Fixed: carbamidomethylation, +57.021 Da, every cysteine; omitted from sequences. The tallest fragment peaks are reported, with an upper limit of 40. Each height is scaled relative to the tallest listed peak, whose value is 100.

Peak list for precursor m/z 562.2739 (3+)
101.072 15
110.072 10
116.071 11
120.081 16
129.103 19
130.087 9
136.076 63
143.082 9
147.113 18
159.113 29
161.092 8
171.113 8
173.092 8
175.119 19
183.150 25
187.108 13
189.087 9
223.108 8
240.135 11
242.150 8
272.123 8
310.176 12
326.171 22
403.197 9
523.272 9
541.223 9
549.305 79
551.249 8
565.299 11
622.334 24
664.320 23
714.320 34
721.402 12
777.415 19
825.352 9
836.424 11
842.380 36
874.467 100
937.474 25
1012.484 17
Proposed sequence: STTAESYAPIDPAAYK
Confidence in the match: 90%
Modified residues: none
Molecular formula: C75H113N17O27
Theoretical neutral mass: 1683.7992 Da
Bond coverage: 6 of 15
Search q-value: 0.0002
Precursor neutral mass: 1683.800 Da
Interpreted peaks: {"874.467": "y8", "549.305": "y5", "136.076": "immonium Y", "326.171": "int PID", "777.415": "y7", "129.103": "y1-18", "147.113": "y1", "310.176": "y2", "240.135": "int PAA", "565.299": "int PIDPAA", "130.087": "y1-17", "189.087": "b2", "143.082": "int AA", "403.197": "int PAAY", "173.092": "int TA", "161.092": "a2", "272.123": "b3-18"}

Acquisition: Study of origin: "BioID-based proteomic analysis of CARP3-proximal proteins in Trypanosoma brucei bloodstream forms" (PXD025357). The sample comes from Trypanosoma brucei. Sample details: material: cells; time: bloodstream form. Proteolysis was carried out with trypsin. Instrument used: Q Exactive. Where isotope peaks gave a fragment's charge, it was converted to its singly charged m/z.